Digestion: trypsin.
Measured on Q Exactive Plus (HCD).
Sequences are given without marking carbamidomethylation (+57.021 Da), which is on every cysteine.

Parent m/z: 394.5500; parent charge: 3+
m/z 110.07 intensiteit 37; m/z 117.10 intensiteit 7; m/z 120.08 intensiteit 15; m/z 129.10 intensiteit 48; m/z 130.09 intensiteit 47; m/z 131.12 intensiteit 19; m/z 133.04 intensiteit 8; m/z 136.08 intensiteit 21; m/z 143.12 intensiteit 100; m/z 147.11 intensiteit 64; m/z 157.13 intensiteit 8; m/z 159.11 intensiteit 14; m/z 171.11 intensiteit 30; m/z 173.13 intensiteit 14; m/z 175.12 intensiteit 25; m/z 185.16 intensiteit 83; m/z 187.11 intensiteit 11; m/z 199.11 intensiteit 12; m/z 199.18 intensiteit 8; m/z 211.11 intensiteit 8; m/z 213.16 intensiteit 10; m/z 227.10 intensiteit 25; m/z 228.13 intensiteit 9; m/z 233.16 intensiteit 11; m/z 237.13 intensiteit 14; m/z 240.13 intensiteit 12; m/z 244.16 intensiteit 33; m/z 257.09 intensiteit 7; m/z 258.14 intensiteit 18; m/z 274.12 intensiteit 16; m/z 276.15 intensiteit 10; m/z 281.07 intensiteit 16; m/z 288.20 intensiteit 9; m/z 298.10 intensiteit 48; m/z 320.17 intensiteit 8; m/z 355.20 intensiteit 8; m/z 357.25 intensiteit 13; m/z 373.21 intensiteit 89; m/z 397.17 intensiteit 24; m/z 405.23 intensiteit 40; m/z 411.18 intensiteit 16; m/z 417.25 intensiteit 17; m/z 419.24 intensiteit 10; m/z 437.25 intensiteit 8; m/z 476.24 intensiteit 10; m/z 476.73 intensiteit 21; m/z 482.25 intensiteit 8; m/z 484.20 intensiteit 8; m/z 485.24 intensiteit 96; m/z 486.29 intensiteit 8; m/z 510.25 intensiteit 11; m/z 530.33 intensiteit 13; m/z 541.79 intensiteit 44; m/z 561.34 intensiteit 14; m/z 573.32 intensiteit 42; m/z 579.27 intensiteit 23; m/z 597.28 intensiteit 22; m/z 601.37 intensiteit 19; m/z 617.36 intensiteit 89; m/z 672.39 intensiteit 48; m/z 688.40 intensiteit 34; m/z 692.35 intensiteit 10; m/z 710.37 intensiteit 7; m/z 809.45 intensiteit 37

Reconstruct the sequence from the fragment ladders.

The uncharged mass of the precursor at m/z 394.5500 (3+) is 1180.628 Da.

Here is the y series, read from the C-terminus and starting from water plus a proton (19.018):
y1 147.11: +128.09 = K
y2 276.15: +129.04 = E
y3 373.21: +97.06 = P
y4 486.29: +113.08 = L/I
y5 573.32: +87.03 = S
y6 672.39: +99.07 = V
The last y ion falls 509.25 short of MH+, which corresponds to an unassigned stretch

b series, read from the N-terminus, starting from a proton (1.007):
b2 213.16: +212.15 = perhaps L/I + V (order unknown)
b4 510.25: +297.09 = perhaps C(+57.02) + H (order unknown)

Sequence with mass gaps: (212.15 Da)(297.09 Da)VSLPEK. L stands for leucine or isoleucine, which have the same mass.

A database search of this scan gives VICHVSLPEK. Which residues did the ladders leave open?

- VI: calculated 212.152, observed 212.15
- C(cam)H: calculated 297.090, observed 297.09
The peptide's calculated mass is 1180.627 Da.

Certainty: 99%
Ions assigned: 110.07 is Imm-H, 129.10 is y1-18, 130.09 is y1-17, 133.04 is Imm-C(cam), 147.11 is y1, 185.16 is a2, 187.11 is y3^2+, 199.11 is internal PE-28, 213.16 is b2, 227.10 is internal PE, 237.13 is internal HV, 258.14 is y2-18, 274.12 is internal IC, 276.15 is y2, 298.10 is internal CH, 355.20 is y3-18, 373.21 is y3, 397.17 is internal CHV, 411.18 is internal ICH, 437.25 is internal HVSL, 476.24 is y8-18^2+, 476.73 is y8-17^2+, 482.25 is a4, 484.20 is internal CHVS, 485.24 is y8^2+, 486.29 is y4, 510.25 is b4, 541.79 is y9^2+, 573.32 is y5, 672.39 is y6